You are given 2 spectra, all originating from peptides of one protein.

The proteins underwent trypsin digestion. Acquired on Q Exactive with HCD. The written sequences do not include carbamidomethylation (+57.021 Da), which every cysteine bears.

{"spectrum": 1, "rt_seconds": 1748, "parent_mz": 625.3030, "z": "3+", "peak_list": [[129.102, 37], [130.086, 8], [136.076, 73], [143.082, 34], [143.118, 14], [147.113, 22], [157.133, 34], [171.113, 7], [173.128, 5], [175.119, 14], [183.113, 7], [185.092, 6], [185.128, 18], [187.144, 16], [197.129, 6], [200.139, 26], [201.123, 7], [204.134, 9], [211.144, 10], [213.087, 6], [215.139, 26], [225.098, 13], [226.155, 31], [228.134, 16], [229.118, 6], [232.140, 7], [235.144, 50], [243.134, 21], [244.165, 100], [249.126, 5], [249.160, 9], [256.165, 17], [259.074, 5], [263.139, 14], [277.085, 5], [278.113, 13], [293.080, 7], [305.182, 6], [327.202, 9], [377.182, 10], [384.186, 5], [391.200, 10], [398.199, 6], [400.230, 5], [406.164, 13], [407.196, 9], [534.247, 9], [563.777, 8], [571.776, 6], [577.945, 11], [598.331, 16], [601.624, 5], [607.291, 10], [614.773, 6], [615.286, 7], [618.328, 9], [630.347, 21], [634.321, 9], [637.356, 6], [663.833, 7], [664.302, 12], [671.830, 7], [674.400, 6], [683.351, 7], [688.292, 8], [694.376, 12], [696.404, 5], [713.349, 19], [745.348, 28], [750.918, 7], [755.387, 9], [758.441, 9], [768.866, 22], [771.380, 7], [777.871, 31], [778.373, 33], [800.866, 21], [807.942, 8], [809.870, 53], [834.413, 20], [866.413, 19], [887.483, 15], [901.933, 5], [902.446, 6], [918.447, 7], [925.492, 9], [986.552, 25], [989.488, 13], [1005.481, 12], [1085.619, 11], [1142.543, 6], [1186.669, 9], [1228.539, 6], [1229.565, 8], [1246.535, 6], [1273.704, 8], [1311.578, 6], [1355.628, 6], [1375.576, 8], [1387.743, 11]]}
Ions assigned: 147.113 -> y1, 244.165 -> y2, 391.200 -> y3, 618.328 -> y5, 755.387 -> y6, 902.446 -> y7, 989.488 -> y8, 563.777 -> y9^2, 607.291 -> y10^2, 663.833 -> y11^2, 745.348 -> y12^2, 809.870 -> y13^2, 866.413 -> y14^2, 577.945 -> y14^3, 901.933 -> y15^2, 601.624 -> y15^3, 143.082 -> b2, 256.165 -> b3, 129.102 -> y1-H2O, 130.086 -> y1-NH3, 226.155 -> y2-H2O, 327.202 -> y3-CH4SO, 925.492 -> y8-CH4SO, 713.349 -> y12-CH4SO^2, 777.871 -> y13-CH4SO^2, 800.866 -> y13-H2O^2, 834.413 -> y14-CH4SO^2, 406.164 -> internal IEM[+31.9898], 778.373 -> y13-CH4SO^2+i
Proposed sequence: AAIEM[+31.9898]LSHSFHNLM[+15.9949]PK
Certainty: 0.90

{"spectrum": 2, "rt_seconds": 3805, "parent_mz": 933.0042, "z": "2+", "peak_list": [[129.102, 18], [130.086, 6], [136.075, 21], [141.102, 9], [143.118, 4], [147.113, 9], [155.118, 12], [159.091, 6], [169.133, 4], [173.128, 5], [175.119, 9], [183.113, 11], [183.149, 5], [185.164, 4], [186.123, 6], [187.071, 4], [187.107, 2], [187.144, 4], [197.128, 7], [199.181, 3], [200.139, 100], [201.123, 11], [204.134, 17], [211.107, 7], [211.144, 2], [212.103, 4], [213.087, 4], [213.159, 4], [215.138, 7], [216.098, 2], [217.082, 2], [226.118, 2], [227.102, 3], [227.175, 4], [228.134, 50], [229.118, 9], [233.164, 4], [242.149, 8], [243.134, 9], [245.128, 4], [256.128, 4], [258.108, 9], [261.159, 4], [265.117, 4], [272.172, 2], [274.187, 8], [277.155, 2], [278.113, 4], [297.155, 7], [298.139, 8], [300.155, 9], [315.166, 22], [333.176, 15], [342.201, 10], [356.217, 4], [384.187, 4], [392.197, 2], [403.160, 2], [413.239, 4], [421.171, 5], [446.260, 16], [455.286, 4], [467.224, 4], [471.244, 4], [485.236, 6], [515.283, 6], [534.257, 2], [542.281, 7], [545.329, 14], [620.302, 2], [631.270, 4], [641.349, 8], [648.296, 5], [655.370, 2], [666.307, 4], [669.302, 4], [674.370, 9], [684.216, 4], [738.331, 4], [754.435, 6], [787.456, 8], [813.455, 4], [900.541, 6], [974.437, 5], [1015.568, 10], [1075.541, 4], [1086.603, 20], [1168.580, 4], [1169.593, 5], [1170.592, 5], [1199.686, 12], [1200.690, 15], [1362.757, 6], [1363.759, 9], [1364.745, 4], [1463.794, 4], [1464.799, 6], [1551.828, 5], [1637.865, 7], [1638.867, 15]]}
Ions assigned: 147.113 -> y1, 204.134 -> y2, 333.176 -> y3, 446.260 -> y4, 545.329 -> y5, 674.370 -> y6, 787.456 -> y7, 900.541 -> y8, 1015.568 -> y9, 1086.603 -> y10, 1199.686 -> y11, 1362.757 -> y12, 1463.794 -> y13, 1637.865 -> y15, 228.134 -> b2, 315.166 -> b3, 666.307 -> b6, 129.102 -> y1-H2O, 130.086 -> y1-NH3, 186.123 -> y2-H2O, 187.107 -> y2-NH3, 211.107 -> b2-NH3, 297.155 -> b3-H2O, 298.139 -> b3-NH3, 384.187 -> b4-H2O, 485.236 -> b5-H2O, 648.296 -> b6-H2O, 200.139 -> a2, 173.128 -> internal IS-CO, 183.113 -> internal IS-H2O, 185.164 -> internal VI-CO, 187.071 -> internal AD, 199.181 -> internal LL-CO, 201.123 -> internal IS, 213.159 -> internal VI, 215.138 -> internal LE-CO, 227.175 -> internal LL, 229.118 -> internal DL, 243.134 -> internal LE, 265.117 -> internal TY, 277.155 -> internal YI, 300.155 -> internal IAD, 342.201 -> internal DLL, 356.217 -> internal LLE, 413.239 -> internal IADL, 455.286 -> internal LLEV, 471.244 -> internal DLLE, 136.075 -> imm Y, 1200.690 -> y11+i, 1363.759 -> y12+i, 1464.799 -> y13+i
Proposed sequence: NISSTYIADLLEVIEGK
Certainty: 0.99

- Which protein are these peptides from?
  Glucose-6-phosphate isomerase (pgi, A3DBX9, Acetivibrio thermocellus).

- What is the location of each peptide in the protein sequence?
  AAIEMLSHSFHNLMPK (90-105), NISSTYIADLLEVIEGK (119-135).

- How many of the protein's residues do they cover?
  A total of 33 of 448 residues (7%).